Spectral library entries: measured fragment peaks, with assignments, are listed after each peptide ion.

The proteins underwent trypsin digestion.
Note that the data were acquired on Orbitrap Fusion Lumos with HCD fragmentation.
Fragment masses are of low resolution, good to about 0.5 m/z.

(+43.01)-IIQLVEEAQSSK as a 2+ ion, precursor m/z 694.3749
157.0[40] b1
242.1[52] a2
270.1[42] b2
300.2[56]
321.1[36] y3
355.3[43]
382.8[36]
432.2[34]
445.9[32]
460.9[48]
489.3[32]
511.3[46] b4
520.2[41] y5
521.4[41]
530.2[61]
531.4[42]
534.3[34]
537.7[35]
538.8[31]
551.1[90]
559.2[36]
560.3[33]
566.2[32]
577.3[43]
605.0[39]
638.9[52]
649.1[56] y6
676.3[66]
709.9[31]
729.4[51]
778.4[87] y7
796.0[37]
844.4[65]
849.4[33]
877.4[94] y8
878.6[40] y8 M+1
990.6[100] y9
991.5[35] y9 M+1
1101.4[34]
1118.7[36] y10
P(correct): 85%